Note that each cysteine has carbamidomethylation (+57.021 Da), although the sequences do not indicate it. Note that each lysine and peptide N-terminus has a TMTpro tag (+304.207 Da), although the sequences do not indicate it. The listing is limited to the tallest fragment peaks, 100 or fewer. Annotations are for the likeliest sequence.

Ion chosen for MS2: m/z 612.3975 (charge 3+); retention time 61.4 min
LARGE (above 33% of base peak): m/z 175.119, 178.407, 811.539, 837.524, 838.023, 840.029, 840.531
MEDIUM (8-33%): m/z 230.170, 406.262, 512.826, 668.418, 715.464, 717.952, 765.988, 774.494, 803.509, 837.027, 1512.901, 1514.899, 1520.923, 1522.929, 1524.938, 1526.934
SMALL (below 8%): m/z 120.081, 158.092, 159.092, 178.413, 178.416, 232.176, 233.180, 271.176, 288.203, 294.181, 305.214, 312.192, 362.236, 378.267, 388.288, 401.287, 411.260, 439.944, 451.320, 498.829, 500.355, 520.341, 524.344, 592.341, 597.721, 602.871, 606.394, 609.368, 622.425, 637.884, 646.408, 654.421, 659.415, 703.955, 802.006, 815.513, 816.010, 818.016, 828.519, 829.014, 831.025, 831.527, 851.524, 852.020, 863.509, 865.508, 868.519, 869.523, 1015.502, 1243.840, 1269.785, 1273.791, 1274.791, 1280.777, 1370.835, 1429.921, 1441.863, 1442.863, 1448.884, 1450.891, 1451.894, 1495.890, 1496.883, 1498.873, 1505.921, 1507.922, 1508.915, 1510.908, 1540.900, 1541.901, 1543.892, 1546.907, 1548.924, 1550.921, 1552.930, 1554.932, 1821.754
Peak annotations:
y1	175.119
y2	288.203
y3	401.287
y4	500.355
y7	811.539
y8	1243.840
y8 2+	622.425
y9	1429.921
y9 2+	715.464
b1	406.262
b2	592.341
b3 2+	512.826
b6 2+	668.418
b7 2+	717.952
b8 2+	774.494
y1-NH3	158.092
y2-NH3	271.176
b5-H2O 2+	602.871
b6-H2O 2+	659.415
a1	378.267
p-H2O 3+	606.394
int PTL-H2O	294.181
int PTL	312.192
int PTLV	411.260
int PTLVI	524.344
immonium W	159.092
cleaved tag	305.214
Proposed peptide: TWKPTLVILR, probability 99%
Modifications: only the fixed ones | Calculated mass: 1834.1690 Da | Cleavages seen: 7 of 9 | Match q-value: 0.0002 | Organism: Homo sapiens

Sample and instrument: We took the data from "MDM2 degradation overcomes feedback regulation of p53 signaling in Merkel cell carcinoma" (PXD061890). Sample: Homo sapiens. Digestion: trypsin. Mass spectrometer: Orbitrap Fusion Lumos. Fragmentation method: HCD.